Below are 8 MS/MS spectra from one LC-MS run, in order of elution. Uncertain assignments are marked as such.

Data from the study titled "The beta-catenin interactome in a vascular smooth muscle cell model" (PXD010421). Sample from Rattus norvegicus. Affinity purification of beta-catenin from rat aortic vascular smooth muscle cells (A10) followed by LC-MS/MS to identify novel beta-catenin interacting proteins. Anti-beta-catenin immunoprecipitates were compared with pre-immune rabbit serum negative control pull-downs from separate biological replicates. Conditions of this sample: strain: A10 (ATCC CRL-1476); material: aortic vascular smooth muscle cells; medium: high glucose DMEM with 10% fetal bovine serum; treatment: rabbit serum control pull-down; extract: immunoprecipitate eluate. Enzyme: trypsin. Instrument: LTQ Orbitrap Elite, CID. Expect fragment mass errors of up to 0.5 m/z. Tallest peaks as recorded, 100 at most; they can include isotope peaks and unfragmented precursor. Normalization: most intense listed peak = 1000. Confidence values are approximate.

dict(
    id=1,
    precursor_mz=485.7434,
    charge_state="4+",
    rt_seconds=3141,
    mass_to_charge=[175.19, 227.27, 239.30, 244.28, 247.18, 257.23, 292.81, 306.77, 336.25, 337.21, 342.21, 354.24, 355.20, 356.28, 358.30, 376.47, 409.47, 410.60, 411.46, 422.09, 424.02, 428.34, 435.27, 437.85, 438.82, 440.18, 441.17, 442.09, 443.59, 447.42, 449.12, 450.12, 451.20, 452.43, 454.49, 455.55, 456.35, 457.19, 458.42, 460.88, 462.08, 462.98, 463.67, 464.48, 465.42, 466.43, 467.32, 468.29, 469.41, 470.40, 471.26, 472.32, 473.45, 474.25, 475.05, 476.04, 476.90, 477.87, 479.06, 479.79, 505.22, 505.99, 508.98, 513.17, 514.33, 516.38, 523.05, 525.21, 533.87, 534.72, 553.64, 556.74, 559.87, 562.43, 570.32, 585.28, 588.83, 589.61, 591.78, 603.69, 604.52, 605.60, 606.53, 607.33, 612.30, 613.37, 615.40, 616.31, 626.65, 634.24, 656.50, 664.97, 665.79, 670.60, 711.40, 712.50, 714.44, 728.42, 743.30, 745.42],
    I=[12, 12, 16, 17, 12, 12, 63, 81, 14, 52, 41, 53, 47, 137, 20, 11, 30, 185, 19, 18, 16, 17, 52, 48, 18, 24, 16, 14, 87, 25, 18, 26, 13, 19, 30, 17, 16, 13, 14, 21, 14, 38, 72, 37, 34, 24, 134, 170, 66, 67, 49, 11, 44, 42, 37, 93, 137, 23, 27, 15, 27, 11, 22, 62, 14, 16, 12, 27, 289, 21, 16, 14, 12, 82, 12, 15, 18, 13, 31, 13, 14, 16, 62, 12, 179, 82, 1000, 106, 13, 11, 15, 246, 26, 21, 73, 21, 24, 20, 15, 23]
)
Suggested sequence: unknown

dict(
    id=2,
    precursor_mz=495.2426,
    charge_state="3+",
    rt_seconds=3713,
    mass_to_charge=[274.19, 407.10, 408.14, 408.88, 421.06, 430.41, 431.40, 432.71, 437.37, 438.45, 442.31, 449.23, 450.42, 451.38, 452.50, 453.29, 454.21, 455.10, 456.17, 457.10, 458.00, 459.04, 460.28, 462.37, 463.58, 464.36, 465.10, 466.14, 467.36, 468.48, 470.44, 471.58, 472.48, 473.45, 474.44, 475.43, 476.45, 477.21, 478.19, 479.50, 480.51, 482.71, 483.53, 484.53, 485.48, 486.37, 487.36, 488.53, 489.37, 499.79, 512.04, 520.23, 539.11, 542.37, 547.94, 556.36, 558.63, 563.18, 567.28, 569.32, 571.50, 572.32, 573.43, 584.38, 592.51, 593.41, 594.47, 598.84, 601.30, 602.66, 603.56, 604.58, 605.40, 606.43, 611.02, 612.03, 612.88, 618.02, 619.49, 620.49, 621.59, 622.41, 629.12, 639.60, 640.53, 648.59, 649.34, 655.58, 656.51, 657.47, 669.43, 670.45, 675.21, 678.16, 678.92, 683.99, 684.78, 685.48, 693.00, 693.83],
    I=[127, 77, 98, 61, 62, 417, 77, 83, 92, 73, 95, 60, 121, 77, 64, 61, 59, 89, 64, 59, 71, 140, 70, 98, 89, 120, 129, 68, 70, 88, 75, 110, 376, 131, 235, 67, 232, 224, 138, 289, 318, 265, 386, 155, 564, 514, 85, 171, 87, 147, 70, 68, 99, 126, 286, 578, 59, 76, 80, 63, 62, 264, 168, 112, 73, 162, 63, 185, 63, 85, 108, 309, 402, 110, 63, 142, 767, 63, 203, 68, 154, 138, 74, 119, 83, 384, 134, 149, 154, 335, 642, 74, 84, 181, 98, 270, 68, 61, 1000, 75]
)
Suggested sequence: VAQSLC[+57.0215]GEDLIIK plus a calcium ion in place of two protons (+37.947 Da), site not determined (25%)
Peak labels: 442.31 b8(2+), 499.79 b9(2+), 556.36 b10(2+), 593.41 y10(2+), 601.30 y5, 612.88 b11(2+), 657.47 y11(2+), 669.43 b12(2+), 693.00 y12(2+)

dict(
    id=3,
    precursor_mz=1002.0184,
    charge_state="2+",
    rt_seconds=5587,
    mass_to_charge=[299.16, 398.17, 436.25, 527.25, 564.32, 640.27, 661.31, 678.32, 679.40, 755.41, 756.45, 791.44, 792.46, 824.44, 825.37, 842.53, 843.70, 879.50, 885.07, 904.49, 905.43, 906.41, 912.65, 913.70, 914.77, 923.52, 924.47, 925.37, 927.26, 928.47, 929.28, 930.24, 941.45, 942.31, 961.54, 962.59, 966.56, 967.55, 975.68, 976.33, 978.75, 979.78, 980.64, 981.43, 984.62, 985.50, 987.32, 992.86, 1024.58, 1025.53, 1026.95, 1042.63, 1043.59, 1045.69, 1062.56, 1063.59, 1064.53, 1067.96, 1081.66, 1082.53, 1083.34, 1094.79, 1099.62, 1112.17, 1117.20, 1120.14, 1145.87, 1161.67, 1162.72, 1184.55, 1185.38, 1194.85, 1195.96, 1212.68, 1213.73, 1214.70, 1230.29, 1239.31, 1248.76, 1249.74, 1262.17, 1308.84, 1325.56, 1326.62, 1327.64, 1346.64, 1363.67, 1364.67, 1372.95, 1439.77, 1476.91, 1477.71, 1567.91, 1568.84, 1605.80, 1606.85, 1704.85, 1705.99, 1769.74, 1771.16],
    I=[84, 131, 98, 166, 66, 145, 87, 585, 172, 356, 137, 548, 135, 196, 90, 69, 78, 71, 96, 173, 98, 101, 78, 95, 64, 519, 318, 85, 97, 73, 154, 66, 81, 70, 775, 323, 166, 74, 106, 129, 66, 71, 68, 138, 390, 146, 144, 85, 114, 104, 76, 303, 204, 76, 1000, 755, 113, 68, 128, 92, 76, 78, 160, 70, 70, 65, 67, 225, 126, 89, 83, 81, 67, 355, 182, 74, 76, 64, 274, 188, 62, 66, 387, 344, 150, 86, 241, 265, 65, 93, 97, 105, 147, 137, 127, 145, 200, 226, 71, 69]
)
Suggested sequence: [+57.0215]-LQVELDSVTGLLNQSDSK (75%)
Peak labels: 299.16 b2, 398.17 b3, 436.25 y4, 527.25 b4, 564.32 y5, 640.27 b5, 661.31 y6-NH3, 678.32 y6, 679.40 y6+i, 755.41 b6, 756.45 b6+i, 791.44 y7, 792.46 y7+i, 824.44 b7-H2O, 842.53 b7, 904.49 y8, 905.43 y8+i, 923.52 b8-H2O, 924.47 b8-H2O+i, 941.45 b8, 961.54 y9, 962.59 y9+i, 992.86 precursor-H2O(2+), 1024.58 b9-H2O, 1042.63 b9, 1043.59 b9+i, 1062.56 y10, 1063.59 y10+i, 1081.66 b10-H2O, 1099.62 b10, 1161.67 y11, 1162.72 y11+i, 1212.68 b11, 1213.73 b11+i, 1248.76 y12, 1249.74 y12+i, 1308.84 b12-NH3, 1346.64 y13-NH3, 1363.67 y13, 1439.77 b13, 1476.91 y14, 1567.91 b14, 1568.84 b14+i, 1605.80 y15, 1606.85 y15+i, 1704.85 y16, 1705.99 y16+i

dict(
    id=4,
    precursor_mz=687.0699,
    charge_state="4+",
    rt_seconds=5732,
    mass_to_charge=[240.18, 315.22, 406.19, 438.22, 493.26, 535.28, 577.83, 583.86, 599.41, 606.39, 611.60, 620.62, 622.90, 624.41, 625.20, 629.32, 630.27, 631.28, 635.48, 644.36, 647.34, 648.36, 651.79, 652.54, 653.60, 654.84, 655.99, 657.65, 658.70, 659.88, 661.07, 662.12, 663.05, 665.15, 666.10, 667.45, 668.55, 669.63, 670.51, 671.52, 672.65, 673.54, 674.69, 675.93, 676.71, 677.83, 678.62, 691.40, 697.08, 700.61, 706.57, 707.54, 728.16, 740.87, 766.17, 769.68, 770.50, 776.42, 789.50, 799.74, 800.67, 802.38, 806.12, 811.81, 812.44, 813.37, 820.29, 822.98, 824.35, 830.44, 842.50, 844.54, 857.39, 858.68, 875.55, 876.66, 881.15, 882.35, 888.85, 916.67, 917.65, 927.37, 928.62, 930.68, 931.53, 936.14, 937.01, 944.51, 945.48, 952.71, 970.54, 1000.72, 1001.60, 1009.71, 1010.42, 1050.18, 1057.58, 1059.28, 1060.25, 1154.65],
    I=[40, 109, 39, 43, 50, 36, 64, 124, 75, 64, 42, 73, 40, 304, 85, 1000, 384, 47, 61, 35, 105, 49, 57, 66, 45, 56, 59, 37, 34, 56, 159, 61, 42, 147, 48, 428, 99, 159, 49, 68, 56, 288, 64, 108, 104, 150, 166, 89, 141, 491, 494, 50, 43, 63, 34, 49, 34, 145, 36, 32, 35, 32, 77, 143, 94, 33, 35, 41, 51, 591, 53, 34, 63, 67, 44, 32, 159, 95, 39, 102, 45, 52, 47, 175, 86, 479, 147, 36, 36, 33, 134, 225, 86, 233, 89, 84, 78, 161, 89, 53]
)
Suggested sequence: EKPYFPIPEDC[+57.0215]TFIQNVPLEDR plus a calcium ion in place of two protons (+37.947 Da), site not determined (40%)
Peak labels: 315.22 y5(2+), 629.32 y5, 630.27 y5+i, 647.34 b5-H2O, 665.15 b5, 666.10 b5+i, 842.50 y7, 875.55 b7, 876.66 b7+i, 936.14 y15(2+), 970.54 y8, 1000.72 b16-H2O(2+), 1009.71 b16(2+), 1050.18 b17-H2O(2+), 1059.28 b17(2+)

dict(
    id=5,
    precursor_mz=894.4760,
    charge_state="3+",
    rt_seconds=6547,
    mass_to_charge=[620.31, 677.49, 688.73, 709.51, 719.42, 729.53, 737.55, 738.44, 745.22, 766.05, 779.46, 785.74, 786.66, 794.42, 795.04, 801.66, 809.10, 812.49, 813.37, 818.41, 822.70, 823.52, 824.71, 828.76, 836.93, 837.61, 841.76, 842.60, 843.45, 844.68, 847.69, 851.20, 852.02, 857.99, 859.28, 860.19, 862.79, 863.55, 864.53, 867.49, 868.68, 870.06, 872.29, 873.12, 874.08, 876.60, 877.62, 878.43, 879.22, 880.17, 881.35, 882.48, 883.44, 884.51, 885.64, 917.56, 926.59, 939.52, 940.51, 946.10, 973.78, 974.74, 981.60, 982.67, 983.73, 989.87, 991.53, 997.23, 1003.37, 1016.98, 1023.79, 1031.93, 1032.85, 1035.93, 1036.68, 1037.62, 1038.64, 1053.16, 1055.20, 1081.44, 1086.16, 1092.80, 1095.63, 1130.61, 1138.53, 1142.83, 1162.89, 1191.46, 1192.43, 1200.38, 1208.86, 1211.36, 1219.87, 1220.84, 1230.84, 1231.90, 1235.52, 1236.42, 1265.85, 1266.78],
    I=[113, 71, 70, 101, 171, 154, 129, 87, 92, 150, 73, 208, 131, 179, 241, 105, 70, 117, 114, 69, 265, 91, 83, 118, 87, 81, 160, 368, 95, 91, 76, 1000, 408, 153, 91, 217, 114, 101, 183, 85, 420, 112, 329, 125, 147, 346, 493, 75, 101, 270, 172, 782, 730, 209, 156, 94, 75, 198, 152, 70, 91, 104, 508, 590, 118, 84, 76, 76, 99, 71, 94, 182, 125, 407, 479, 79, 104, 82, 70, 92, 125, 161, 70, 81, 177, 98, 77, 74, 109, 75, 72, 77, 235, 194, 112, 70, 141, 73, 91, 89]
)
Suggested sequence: [+57.0215]-LVEGILHAPDAGWGNLVYVVNYPK (55%) or LVEGILH[+57.0215]APDAGWGNLVYVVNYPK (15%)
Peak labels for the leading candidate: 620.31 y5, 719.42 y6, 737.55 b14(2+), 794.42 b15(2+), 851.20 b16(2+), 882.48 y7, 981.60 y8, 1208.86 y10, 1219.87 b22(2+), 1265.85 y11, 1266.78 y11+i

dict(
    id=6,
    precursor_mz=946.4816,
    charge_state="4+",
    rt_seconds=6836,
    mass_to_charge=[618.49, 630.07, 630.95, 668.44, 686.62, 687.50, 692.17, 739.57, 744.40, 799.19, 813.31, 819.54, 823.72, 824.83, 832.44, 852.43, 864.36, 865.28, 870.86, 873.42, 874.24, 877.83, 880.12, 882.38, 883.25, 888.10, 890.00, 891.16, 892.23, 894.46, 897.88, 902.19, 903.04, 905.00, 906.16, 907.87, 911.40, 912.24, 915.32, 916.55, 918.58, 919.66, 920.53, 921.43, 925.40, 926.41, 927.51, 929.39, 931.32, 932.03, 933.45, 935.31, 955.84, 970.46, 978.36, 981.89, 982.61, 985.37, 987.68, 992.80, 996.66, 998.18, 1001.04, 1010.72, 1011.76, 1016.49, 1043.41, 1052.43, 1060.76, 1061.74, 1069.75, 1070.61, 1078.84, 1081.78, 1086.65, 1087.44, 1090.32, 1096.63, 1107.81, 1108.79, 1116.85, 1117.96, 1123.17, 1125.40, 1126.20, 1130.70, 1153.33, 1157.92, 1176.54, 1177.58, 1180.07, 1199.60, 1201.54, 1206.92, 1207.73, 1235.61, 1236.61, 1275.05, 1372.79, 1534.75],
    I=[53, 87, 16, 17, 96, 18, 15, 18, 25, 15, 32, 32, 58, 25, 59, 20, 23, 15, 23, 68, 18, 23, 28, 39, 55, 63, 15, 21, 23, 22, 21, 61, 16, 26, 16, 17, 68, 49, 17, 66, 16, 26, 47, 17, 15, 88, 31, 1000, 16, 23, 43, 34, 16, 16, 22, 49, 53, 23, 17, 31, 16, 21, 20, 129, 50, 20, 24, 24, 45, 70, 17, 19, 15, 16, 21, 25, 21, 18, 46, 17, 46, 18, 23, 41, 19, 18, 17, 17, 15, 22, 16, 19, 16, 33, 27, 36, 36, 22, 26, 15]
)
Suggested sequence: [+57.0215]-VHPLHDFILELYQTGSTEPVDVPPELC[+57.0215]HGIQGK (20%) or VHPLH[+57.0215]DFILELYQTGSTEPVDVPPELC[+57.0215]HGIQGK (5%) or VH[+57.0215]PLHDFILELYQTGSTEPVDVPPELC[+57.0215]HGIQGK (5%)
Peak labels for the leading candidate: 630.07 b10(2+), 686.62 b11(2+), 888.10 y16(2+), 929.39 y17-H2O(2+), 1010.72 y19(2+), 1016.49 b8, 1235.61 y11

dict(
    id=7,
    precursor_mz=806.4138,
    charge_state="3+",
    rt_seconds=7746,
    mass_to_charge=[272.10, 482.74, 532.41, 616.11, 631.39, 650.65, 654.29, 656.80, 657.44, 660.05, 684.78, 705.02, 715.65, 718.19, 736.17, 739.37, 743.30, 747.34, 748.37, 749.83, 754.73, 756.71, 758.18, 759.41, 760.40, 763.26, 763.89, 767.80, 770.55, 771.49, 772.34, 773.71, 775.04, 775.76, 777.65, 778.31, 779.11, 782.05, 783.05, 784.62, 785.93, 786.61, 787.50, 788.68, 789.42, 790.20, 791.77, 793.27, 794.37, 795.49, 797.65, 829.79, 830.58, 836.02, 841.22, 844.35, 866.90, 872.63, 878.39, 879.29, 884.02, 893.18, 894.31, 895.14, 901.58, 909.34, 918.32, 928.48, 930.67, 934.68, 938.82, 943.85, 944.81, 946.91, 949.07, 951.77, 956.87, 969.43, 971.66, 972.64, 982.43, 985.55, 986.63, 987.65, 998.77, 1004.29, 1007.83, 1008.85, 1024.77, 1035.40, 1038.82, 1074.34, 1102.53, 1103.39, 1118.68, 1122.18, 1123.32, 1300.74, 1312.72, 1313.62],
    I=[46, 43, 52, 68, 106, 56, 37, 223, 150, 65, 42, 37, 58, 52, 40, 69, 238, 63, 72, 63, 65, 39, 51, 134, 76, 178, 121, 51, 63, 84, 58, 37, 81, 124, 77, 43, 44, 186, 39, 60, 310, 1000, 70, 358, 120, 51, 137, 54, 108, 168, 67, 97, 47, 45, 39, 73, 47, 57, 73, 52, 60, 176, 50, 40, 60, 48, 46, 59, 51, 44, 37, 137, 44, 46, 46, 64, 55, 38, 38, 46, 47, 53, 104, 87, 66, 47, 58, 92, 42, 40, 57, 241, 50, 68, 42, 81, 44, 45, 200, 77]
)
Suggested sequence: [+57.0215]-FDNSLINQIESLNIQVEDIR (25%) or FD[+57.0215]NSLINQIESLNIQVEDIR (5%)
Peak labels for the leading candidate: 532.41 y4, 631.39 y5, 747.34 b6, 759.41 y6, 760.40 y6+i, 779.11 y13(2+), 829.79 b14(2+), 836.02 y14(2+), 872.63 y7, 943.85 b16(2+), 949.07 y16(2+), 986.63 y8, 1102.53 b9, 1122.18 b19(2+)

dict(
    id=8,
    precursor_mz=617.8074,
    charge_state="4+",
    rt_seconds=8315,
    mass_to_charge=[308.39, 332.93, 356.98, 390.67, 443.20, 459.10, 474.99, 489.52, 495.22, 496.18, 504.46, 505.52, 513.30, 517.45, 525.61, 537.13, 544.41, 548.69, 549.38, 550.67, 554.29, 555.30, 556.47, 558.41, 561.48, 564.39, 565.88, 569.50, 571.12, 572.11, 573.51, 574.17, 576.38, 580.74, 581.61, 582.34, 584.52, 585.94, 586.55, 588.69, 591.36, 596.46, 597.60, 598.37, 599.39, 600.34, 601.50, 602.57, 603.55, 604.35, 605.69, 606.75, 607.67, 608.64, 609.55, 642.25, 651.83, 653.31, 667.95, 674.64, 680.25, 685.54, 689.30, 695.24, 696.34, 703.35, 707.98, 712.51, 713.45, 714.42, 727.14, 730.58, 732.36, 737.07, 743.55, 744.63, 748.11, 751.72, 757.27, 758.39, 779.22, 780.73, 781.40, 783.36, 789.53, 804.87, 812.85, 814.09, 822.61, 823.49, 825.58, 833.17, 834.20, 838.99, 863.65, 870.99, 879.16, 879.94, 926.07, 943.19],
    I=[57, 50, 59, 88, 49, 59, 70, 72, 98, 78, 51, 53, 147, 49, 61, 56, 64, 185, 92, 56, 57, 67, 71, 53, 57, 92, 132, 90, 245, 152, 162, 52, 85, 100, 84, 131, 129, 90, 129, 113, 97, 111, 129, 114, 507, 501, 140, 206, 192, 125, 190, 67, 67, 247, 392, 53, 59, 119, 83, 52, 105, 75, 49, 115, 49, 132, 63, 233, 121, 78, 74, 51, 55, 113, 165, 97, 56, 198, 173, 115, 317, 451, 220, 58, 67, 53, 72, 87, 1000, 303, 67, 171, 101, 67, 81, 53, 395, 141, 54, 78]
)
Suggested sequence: KAEALAQISAAFEDLEQALQQR with a calcium ion in place of two protons (+37.947 Da); the site is not settled (90%)
Peak labels: 513.30 b5, 544.41 y4, 584.52 b6, 707.98 y11(2+), 712.51 b7, 713.45 b7+i, 743.55 y6 or y12(2+), 779.22 y13(2+), 822.61 y14(2+), 825.58 b8, 863.65 b16(2+), 879.16 y15(2+), 943.19 y16(2+)